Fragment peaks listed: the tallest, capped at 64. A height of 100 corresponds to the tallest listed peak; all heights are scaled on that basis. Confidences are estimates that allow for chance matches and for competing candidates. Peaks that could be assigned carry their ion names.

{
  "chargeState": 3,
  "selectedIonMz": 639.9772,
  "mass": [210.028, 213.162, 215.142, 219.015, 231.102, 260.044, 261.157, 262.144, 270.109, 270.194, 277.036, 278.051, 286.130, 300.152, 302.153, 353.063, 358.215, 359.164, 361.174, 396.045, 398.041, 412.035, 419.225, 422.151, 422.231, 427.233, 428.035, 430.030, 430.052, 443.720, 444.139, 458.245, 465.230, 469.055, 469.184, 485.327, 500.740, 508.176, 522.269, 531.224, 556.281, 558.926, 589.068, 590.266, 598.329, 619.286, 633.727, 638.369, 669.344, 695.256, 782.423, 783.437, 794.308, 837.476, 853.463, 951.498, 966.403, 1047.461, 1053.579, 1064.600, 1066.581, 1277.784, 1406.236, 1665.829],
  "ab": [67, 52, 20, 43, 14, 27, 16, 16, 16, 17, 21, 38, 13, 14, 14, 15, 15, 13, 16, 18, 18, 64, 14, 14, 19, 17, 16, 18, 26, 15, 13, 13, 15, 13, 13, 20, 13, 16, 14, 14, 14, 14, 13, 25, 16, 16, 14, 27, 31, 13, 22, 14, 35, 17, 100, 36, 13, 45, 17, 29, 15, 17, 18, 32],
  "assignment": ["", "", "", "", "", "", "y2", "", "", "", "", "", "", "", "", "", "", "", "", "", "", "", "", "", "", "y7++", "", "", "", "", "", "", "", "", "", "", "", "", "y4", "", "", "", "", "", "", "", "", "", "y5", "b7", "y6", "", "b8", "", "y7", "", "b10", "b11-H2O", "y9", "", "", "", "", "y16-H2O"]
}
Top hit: SFC[Carbamidomethyl]AGGDVATVAIFNFNK
Probability: 99%
Modified residues: carbamidomethylation on C3 | Calculated monoisotopic mass: 1916.9091 Da | Error: +0.4 ppm | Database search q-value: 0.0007 | Protein: Small ribosomal subunit protein mS47 (EHD3, P28817) | Organism: Saccharomyces cerevisiae | Neutral mass: 1916.910 Da | Order taken from the database: S1-D7, N15-F16, N17-K18

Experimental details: Species: Saccharomyces cerevisiae. The digesting enzyme was trypsin. Recorded on impact II. Charge deconvolution was applied to those fragments whose charge was readable.